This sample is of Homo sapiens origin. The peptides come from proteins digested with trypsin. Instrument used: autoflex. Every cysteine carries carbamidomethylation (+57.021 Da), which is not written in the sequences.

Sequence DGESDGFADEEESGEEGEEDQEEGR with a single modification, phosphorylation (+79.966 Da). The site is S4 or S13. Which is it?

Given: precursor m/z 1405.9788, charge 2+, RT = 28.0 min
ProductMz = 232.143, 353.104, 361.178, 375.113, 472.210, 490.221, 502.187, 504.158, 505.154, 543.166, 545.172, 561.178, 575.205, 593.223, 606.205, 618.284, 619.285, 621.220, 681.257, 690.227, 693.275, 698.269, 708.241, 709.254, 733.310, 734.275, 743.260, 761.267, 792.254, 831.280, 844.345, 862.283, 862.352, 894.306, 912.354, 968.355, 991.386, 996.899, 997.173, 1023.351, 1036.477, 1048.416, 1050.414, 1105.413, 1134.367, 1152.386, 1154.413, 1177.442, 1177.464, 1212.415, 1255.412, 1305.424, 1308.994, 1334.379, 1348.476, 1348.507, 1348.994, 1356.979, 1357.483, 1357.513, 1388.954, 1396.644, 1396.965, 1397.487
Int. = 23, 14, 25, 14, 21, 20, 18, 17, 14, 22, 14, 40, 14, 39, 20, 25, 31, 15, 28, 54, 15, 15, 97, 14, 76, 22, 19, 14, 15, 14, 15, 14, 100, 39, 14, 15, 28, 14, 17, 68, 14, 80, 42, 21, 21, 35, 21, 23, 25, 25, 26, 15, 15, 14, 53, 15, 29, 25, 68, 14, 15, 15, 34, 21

Modified at S13: DGESDGFADEEES(ph)GEEGEEDQEEGR. Checked against b6 at 561.178, b7 at 708.241 and b10 at 1023.351: S13 fits, no fit for S4.

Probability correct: 0.99
Ions assigned: 232.143: y2, 361.178: y3, 472.210: y4-H2O, 490.221: y4, 504.158: b5, 543.166: b6-H2O, 561.178: b6, 618.284: y5, 690.227: b7-H2O, 708.241: b7, 733.310: y6, 761.267: b8-H2O, 844.345: y7-H2O, 862.352: y7, 894.306: b9, 991.386: y8, 1023.351: b10, 1048.416: y9, 1105.413: y20-H3PO4(2+), 1134.367: b11-H2O, 1152.386: b11, 1154.413: y20(2+), 1177.464: y10, 1255.412: y22(2+), 1348.476: y24(2+), 1356.979: precursor-H3PO4(2+), 1357.483: precursor-H3PO4(2+)+i, 1396.965: precursor-H2O(2+), 1397.487: precursor-NH3(2+)